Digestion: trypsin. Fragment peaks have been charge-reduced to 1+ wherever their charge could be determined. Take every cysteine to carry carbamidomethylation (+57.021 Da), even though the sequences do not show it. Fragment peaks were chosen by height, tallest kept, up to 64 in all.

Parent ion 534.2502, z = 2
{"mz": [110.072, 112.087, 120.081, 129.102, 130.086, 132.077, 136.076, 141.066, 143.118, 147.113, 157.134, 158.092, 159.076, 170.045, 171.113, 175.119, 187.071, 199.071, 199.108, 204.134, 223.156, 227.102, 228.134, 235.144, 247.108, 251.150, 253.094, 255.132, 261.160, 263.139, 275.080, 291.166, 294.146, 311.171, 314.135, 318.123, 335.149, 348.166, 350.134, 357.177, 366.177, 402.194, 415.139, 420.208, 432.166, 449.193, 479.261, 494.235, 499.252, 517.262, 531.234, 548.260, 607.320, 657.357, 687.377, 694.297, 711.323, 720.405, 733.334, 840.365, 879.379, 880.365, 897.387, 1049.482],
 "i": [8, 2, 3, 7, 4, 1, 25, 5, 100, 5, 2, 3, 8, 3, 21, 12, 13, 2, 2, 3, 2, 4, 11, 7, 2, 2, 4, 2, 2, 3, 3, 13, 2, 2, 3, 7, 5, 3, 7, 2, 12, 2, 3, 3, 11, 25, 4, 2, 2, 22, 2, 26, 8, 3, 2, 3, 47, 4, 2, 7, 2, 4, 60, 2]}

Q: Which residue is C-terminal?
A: Arginine (R)

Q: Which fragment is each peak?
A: y1 (175.119), y2 (335.149), y3 (449.193), y4 (548.260), y5 (711.323), y6 (840.365), y7 (897.387), b2 (171.113), b3 (228.134), b4 (357.177), y1-NH3 (158.092), y2-NH3 (318.123), y3-NH3 (432.166), y4-NH3 (531.234), y5-NH3 (694.297), y7-H2O (879.379), y7-NH3 (880.365), a2 (143.118), internal GE-CO (159.076), internal GE (187.071), internal YV-CO (235.144), internal YV (263.139), internal NC (275.080), internal GEY (350.134), imm R-NH3 (112.087), imm Y (136.076)

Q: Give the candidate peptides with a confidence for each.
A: GIGEYVNCR (0.99)